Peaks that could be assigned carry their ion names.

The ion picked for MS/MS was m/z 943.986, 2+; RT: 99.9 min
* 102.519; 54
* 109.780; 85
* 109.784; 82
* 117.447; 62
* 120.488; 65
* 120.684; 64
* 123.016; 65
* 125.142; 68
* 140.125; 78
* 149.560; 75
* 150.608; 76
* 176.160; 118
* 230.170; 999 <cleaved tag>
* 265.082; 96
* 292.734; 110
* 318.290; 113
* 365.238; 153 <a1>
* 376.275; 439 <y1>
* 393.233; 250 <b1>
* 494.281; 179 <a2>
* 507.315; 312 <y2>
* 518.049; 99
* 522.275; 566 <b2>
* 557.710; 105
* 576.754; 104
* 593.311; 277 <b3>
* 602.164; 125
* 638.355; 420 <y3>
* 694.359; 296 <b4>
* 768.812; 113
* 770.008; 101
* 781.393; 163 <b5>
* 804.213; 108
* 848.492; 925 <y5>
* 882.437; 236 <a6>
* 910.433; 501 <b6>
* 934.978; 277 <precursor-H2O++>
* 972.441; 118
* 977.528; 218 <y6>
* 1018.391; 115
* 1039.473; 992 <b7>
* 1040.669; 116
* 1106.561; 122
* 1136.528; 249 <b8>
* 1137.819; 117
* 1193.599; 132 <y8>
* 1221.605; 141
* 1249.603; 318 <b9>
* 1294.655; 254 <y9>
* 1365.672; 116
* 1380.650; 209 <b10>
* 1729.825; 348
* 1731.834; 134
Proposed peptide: [TMT6plex]-YEATSEEPIMMK[TMT6plex]
Certainty: 99%
Elemental formula: C77[13C]8H137N15[15N]2O26S2
Monoisotopic mass: 1885.9571 Da
Share of listed intensity explained: 72%
Cleavages seen: 11 of 11
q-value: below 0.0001
Protein: N-acetyltaurine hydrolase (PTER, A0ABI7YS32)
Residues: 59-70
Organism: Felis catus
Precursor neutral mass: 1885.957 Da
Stretches of unproven order: none

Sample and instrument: The sample was taken from Felis catus. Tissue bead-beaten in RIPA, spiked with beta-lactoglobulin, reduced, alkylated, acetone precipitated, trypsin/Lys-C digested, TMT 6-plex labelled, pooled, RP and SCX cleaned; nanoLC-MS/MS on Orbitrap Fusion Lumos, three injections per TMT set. Sample conditions: material: kidney cortex. Digest: trypsin. MS/MS acquired on Orbitrap Fusion Lumos.